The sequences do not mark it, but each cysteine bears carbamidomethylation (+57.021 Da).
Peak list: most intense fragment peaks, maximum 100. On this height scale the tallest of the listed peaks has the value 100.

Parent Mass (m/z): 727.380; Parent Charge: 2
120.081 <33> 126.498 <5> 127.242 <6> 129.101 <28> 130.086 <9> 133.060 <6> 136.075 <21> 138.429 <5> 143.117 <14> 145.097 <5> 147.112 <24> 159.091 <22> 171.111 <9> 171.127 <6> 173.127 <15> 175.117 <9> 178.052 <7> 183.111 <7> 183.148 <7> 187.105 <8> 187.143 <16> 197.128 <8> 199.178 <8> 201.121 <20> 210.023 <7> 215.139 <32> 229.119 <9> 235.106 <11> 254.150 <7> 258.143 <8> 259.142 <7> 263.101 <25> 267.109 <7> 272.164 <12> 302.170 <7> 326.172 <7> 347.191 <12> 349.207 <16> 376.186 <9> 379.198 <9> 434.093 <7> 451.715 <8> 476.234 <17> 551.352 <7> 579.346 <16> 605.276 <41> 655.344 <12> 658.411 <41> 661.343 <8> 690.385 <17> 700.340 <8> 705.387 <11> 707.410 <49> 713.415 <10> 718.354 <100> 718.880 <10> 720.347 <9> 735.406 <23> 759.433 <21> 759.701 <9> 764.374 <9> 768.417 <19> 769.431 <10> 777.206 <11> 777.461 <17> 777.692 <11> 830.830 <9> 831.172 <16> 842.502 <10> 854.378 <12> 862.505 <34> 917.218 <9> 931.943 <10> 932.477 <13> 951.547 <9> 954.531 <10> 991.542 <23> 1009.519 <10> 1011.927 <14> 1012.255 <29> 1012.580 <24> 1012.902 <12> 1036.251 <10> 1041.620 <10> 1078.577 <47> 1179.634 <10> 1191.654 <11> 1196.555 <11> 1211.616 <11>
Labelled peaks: [(147.112, "y1 +K"), (349.207, "y3 +TT"), (658.411, "y6 +PLV"), (862.505, "y8 +GF"), (991.542, "y9 +E"), (1078.577, "y10 +S"), (1191.654, "y11 +L"), (263.101, "b2 +FD"), (376.186, "b3 +L"), (129.101, "y1-H2O"), (130.086, "y1-NH3"), (235.106, "a2"), (302.170, "VTT internal"), (120.081, "immonium F")]
Sequences that fit:
1. FDLSEGFPLVTTK	0.99
Backbone bonds with an ion: 7 of 12
Measured neutral mass: 1452.745 Da

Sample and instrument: Protease for the digest: trypsin. Data were collected with HCD fragmentation on LTQ Orbitrap Elite.